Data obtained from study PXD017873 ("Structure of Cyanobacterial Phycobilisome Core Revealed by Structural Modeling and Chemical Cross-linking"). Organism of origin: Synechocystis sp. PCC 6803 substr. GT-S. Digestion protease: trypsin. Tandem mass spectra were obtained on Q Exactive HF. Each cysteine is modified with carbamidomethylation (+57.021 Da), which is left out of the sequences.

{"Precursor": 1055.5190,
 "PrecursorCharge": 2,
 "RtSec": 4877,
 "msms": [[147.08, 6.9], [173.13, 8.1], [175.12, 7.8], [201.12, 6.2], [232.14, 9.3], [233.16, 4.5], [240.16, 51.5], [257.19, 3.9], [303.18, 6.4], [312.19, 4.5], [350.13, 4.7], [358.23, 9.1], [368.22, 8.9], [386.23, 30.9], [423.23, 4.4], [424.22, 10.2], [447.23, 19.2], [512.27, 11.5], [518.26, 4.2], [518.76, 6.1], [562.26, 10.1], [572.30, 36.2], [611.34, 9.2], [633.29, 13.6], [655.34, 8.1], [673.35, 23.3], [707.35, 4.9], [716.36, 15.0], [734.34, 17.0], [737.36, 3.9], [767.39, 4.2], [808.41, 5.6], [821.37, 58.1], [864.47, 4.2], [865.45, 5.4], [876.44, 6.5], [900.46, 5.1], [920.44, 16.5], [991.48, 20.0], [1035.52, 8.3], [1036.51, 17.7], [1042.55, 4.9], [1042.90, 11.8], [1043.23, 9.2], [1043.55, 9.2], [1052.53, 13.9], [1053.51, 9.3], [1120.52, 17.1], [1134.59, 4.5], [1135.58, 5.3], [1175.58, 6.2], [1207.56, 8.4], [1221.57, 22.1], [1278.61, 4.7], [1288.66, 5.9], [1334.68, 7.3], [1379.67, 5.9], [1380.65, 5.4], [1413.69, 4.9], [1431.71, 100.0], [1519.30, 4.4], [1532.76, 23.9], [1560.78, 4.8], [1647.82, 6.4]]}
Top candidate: GEYLSGSQLDALSATVAEGNK
Match probability: 0.90
Calculated mass: 2109.0226 Da | Precursor mass error: +0.4 ppm | Matched intensity: 7% | Cleavages seen: 7 of 20 | Protein: C-phycocyanin beta subunit (cpcB, Q54714) | Organism: Synechocystis sp. | Observed mass: 2109.023 Da | Stretches of unproven order: G1-Y3, G6-Q8, D10-L12, S13-V16, A17-K21
Annotation: b3 (350.13), y5 (518.26), y9 (876.44), y11-H2O (1042.55), y11-NH3 (1043.55), y12 (1175.58), y13 (1288.66), y16 (1560.78), y17 (1647.82)